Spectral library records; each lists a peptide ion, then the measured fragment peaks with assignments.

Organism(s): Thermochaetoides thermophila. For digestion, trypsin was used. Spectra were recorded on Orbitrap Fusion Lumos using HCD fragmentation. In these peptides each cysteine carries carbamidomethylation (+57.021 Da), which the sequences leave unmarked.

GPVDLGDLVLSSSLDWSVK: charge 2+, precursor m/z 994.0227
1121.584 : 100.0 y10
369.177 : 79.0 b4
1008.497 : 73.4 y9
1505.781 : 70.2 y14
1220.652 : 60.1 y11
312.154 : 59.0 int PVD
519.290 : 56.6 y4
454.266 : 46.2 a5
333.213 : 37.7 y3
654.302 : 30.9 b7
254.149 : 27.3 b3
1334.736 : 26.5
834.436 : 26.0 y7
921.461 : 25.2 y8
1618.857 : 25.0 y15
482.259 : 21.0 b5
611.953 : 21.0
634.321 : 20.8 y5
472.944 : 20.4
445.706 : 20.2
252.446 : 19.5
472.373 : 19.4
770.201 : 19.3
229.118 : 19.2 int DL
583.159 : 18.8
719.718 : 18.4
369.811 : 18.2
241.856 : 18.0
192.432 : 17.3
210.176 : 16.8
ID confidence: firm